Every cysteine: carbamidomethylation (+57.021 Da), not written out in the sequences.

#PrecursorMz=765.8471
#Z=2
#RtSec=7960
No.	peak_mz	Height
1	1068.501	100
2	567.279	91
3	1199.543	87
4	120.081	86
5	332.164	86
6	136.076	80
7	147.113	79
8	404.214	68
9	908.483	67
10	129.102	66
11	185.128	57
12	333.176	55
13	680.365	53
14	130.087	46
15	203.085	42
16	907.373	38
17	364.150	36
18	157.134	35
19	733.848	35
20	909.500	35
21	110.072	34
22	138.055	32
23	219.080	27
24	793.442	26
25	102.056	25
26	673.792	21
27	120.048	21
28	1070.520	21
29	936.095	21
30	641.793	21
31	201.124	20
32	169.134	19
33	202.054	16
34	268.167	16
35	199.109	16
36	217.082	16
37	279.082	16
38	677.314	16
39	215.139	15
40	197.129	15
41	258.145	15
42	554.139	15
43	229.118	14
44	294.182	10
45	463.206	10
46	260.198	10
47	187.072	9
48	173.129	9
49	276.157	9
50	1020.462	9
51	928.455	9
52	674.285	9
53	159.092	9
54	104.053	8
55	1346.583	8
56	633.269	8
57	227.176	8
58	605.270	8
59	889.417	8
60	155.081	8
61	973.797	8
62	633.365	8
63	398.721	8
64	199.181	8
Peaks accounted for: [(102.06, "imm(E)"), (104.05, "imm(M)"), (129.10, "y1-H2O"), (130.09, "y1-NH3"), (136.08, "imm(Y)"), (147.11, "y1"), (157.13, "a2"), (185.13, "b2"), (187.07, "internal-GE"), (199.18, "internal-II-CO"), (201.12, "internal-DI-CO"), (219.08, "internal-AM(+15.99)"), (227.18, "internal-II"), (229.12, "internal-DI"), (258.15, "y2-H2O"), (268.17, "b3-CH4SO"), (276.16, "y2"), (279.08, "internal-M(+15.99)M"), (332.16, "b3"), (333.18, "y3"), (404.21, "y4"), (463.21, "b4"), (554.14, "internal-M(+15.99)MCD"), (567.28, "y5"), (641.79, "y11-CH4SO++"), (673.79, "y11++"), (680.37, "y6"), (793.44, "y7"), (908.48, "y8"), (1068.50, "y9"), (1199.54, "y10"), (1346.58, "y11")]
Candidate: LAM(+15.99)MCDIIYAGEK - high, 90%
Formula: C65H107N15O21S3
Calculated monoisotopic mass: 1529.6928 Da
Mass error: -8.6 ppm
Share of listed intensity explained: 66%
Bond coverage: 11 of 12
Observed mass: 1529.680 Da

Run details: The sample originates from Homo sapiens. Experimental condition: method: Q Exactive, LC-MS/MS. These are HCD spectra.